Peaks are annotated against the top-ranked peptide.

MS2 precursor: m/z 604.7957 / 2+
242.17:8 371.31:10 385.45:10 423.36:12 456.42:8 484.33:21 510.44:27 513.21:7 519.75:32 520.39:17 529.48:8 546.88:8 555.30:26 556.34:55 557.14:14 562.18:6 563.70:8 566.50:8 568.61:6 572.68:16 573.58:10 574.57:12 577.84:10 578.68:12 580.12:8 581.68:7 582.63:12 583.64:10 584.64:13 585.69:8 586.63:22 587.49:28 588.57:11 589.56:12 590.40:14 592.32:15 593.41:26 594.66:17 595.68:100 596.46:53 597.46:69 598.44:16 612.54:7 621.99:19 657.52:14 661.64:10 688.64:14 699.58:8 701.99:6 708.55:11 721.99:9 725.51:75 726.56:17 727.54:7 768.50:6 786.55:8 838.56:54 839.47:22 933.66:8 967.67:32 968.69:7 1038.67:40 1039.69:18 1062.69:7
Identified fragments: 423.36 is y3 +M(ox)EK; 510.44 is y4 +S; 597.46 is y5 +S; 725.51 is y6 +Q; 838.56 is y7 +L; 967.67 is y8 +E; 1038.67 is y9 +A; 519.75 is y9^2+; 242.17 is b3 +VAA; 371.31 is b4 +E; 612.54 is b6 +LQ; 699.58 is b7 +S; 786.55 is b8 +S; 933.66 is b9 +M(ox); 1062.69 is b10 +E; 768.50 is b8-18; 456.42 is a5; 484.33 is b5 or y8^2+; 595.68 is p-18^2+; 598.44 is y5 iso1; 726.56 is y6 iso1; 839.47 is y7 iso1; 968.69 is y8 iso1; 1039.69 is y9 iso1
Top hit: VAAELQSSM(ox)EK
Estimated probability: 99%
Formula: C49H85N13O20S | Theoretical neutral mass: 1207.5755 Da | Mass error: +1.2 ppm | Share of listed intensity explained: 51% | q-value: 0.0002 | Protein: NAB domain-containing protein (SELMODRAFT_183345, D8SWH7) | Position in protein: 215-225 | Organism: Selaginella moellendorffii | Observed mass: 1207.577 Da | Order not fixed by the main ion series: V1-A2

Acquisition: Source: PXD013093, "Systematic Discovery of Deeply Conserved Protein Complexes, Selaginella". Sample organism: Selaginella moellendorffii. Sample conditions: run type: fraction series; material: green tissue; extract: native protein extract, size exclusion chromatography; fraction: SEC fraction 04. The sample was digested using trypsin. Instrument: Orbitrap Fusion Lumos. Fragment m/z values are accurate only to about 0.5.